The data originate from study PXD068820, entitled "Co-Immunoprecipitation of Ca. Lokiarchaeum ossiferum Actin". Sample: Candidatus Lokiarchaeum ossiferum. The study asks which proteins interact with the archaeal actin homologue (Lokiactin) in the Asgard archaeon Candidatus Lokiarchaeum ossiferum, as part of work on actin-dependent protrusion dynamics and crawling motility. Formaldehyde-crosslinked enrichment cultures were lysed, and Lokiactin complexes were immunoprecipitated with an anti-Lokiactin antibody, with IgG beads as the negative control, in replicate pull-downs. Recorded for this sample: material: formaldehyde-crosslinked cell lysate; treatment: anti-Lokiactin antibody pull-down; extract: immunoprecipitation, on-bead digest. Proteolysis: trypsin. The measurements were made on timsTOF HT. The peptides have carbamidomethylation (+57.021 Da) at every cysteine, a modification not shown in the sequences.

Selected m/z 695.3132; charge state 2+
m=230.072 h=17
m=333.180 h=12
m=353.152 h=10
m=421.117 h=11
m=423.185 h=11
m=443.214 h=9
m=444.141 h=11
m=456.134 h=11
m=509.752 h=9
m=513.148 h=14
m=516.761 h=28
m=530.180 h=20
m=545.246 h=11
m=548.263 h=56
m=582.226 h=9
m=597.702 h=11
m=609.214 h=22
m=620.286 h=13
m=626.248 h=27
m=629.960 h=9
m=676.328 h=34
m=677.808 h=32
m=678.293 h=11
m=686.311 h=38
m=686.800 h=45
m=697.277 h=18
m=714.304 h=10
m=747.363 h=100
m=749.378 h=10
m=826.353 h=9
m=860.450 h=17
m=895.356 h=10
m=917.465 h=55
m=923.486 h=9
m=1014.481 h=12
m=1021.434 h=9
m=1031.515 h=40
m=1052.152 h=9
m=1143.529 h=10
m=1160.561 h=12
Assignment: DNENGLAQSQGEK
Assignment confidence: confident
PTMs: none
Formula: C54H88N18O25
Calculated mass: 1388.6168 Da
Intensity explained: 65%
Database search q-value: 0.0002
Order not fixed by the main ion series: D1-N2, S9-Q10, G11-K13
Matched peaks: 333.180: y3, 456.134: b4-NH3, 513.148: b5-NH3, 530.180: b5, 548.263: y5, 626.248: b6-NH3, 676.328: y6, 686.311: precursor-H2O(2+), 686.800: precursor-NH3(2+), 697.277: b7-NH3, 714.304: b7, 747.363: y7, 860.450: y8, 917.465: y9, 1014.481: y10-NH3, 1031.515: y10, 1143.529: y11-NH3, 1160.561: y11